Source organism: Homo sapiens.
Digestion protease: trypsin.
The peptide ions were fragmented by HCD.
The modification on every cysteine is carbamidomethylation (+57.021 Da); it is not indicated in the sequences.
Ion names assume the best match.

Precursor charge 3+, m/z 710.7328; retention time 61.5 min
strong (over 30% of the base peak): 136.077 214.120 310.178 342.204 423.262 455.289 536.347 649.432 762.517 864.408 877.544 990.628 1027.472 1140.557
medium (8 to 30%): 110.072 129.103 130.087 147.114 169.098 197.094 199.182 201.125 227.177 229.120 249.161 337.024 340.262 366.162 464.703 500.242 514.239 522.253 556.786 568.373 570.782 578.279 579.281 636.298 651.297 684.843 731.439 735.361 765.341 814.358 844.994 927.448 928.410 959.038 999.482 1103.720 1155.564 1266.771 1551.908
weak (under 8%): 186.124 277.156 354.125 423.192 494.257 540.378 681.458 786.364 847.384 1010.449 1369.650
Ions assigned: 110.07 [H immonium], 129.10 [y1-H2O], 130.09 [y1-NH3], 136.08 [Y immonium], 147.11 [y1], 186.12 [a2], 197.09 [b2-NH3], 199.18 [internal IL-CO], 201.13 [internal VE-CO], 214.12 [b2], 227.18 [internal IL], 229.12 [internal VE], 249.16 [internal YI-CO], 277.16 [internal YI], 310.18 [y2], 340.26 [internal LLL], 342.20 [internal ILD], 366.16 [internal PMH], 423.26 [y3], 455.29 [internal ILDL], 514.24 [b9++], 522.25 [internal PMHGV], 536.35 [y4], 570.78 [b10++], 636.30 [b6], 649.43 [y5], 651.30 [internal PMHGVE], 684.84 [b12++], 735.36 [b7], 762.52 [y6], 844.99 [y14++], 847.38 [b8-NH3], 864.41 [b8], 877.54 [y7], 959.04 [y16++], 990.63 [y8], 999.48 [a9], 1010.45 [b9-NH3], 1027.47 [b9], 1103.72 [y9], 1140.56 [b10], 1266.77 [y10], 1551.91 [y13]
Best hit: VNPMHGVEYILDLLLLYK
Estimated confidence: confident
Chemical formula: C101H160N22O26S
Theoretical neutral mass: 2129.1595 Da
Share of listed intensity explained: 81%
Taxon: Homo sapiens
Order not fixed by the main ion series: V1-N2, P3-M4